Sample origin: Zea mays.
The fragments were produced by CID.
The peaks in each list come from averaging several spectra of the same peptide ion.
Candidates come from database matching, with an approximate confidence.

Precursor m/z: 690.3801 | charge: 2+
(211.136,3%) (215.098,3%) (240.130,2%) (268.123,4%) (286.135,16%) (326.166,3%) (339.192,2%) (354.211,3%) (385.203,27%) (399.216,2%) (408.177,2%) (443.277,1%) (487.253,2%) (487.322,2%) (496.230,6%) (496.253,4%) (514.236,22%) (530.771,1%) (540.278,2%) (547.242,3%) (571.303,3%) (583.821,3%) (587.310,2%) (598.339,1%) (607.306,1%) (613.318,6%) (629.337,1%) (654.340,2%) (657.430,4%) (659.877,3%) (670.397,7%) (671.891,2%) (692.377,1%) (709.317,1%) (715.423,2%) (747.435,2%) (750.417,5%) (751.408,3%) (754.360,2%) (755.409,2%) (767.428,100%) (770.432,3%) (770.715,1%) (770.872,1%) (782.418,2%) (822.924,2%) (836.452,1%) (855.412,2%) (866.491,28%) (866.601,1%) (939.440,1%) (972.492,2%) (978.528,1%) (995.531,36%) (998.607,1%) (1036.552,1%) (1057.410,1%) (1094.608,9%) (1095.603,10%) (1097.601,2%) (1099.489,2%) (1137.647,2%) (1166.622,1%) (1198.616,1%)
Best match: [Acetyl]-ATAVEVPVEAPVR, probability 99%
PTMs: acetylation on the N-terminus; Calculated monoisotopic mass: 1378.7456 Da; Bonds covered: 7 of 12; Residues the ladder does not order: A1-T2, E9-R13
Peak labels: 215.098 = b2+ | 268.123 = b3-H2O+ | 286.135 = b3+ | 326.166 = int EVP | 354.211 = y3-NH3+ | 385.203 = b4+ | 399.216 = int AVEV | 496.230 = b5-H2O+ | 514.236 = b5+ | 571.303 = y5+ | 613.318 = b6+ | 670.397 = y6+ | 750.417 = y7-NH3+ | 751.408 = y7-NH3+ isotope | 767.428 = y7+ | 866.491 = y8+ | 978.528 = y9-NH3+ | 995.531 = y9+ | 1094.608 = y10+ | 1095.603 = y10+ isotope